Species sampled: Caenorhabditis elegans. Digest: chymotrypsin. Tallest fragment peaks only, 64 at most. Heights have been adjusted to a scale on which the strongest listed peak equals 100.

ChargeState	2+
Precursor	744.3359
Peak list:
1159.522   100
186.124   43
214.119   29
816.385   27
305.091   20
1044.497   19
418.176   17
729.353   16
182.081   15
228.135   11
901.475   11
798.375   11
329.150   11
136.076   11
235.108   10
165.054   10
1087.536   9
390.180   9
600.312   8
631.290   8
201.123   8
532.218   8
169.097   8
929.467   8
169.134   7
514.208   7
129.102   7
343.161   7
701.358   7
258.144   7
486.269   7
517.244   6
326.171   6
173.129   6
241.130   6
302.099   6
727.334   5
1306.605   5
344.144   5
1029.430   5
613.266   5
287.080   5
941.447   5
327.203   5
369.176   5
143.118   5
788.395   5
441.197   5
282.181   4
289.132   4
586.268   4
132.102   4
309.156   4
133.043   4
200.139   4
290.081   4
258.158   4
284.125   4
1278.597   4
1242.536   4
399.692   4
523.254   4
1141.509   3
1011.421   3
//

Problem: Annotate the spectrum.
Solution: [(182.081, "y1 +Y"), (329.150, "y2 +F"), (258.158, "b2 +TR"), (486.269, "b4 +VE"), (600.312, "b5 +N"), (729.353, "b6 +E"), (816.385, "b7 +S"), (929.467, "b8 +L"), (1044.497, "b9 +D"), (1159.522, "b10 +D"), (1306.605, "b11 +F"), (241.130, "b2-NH3"), (798.375, "b7-H2O"), (399.692, "b7-H2O++"), (1141.509, "b10-H2O"), (701.358, "a6"), (788.395, "a7"), (901.475, "a8"), (1278.597, "a11"), (173.129, "internal SL-CO"), (201.123, "internal SL"), (343.161, "internal VEN"), (344.144, "internal LDD"), (136.076, "Imm-Y")]

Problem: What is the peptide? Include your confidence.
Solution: TRVENESLDDFY (prob. 99%)

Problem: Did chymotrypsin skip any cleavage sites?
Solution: 2: after L8 and F11.

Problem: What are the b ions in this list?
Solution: b2, b4, b5, b6, b7, b8, b9, b10 and b11.